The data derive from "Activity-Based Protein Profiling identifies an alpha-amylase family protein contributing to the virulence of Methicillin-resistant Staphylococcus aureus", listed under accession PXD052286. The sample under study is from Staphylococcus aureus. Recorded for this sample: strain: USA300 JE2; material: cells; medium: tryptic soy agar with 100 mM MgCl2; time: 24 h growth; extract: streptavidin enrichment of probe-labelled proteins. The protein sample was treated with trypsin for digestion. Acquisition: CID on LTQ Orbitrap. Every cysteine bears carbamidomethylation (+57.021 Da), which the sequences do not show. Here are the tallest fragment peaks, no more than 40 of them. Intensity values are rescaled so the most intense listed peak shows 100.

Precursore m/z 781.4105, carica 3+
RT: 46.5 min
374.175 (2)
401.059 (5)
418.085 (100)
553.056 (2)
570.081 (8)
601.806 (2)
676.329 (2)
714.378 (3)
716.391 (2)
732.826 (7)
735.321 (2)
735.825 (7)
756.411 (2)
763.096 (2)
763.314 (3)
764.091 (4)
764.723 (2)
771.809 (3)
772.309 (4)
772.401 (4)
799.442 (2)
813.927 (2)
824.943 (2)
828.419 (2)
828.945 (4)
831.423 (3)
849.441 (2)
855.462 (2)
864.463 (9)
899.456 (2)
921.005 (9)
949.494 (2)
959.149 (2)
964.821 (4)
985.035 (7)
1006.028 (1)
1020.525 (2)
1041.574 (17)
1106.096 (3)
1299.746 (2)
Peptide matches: {"MELQLAIDLLNKEDAAELANK": "secure"}
Elemental formula: C101H172N26O35S
Error: -4.4 ppm
Share of listed intensity explained: 31%
Backbone bonds with an ion: 13 of 20
From protein: 3-hexulose-6-phosphate synthase (SAV0570, Q99W39)
Location: 1-21
Neutral mass: 2341.210 Da
Labelled peaks: 374.175 (b(3)), 601.806 (y(11)^2), 716.391 (y(7)), 756.411 (b(13)^2), 772.401 (y(14)^2), 799.442 (b(7)), 813.927 (b(14)^2), 828.945 (y(15)^2), 831.423 (y(8)), 849.441 (b(15)^2), 855.462 (y(16)-H2O^2), 864.463 (y(16)^2), 921.005 (y(17)^2), 949.494 (b(17)^2), 985.035 (y(18)^2), 1006.028 (b(18)^2), 1041.574 (y(19)^2), 1106.096 (y(20)^2)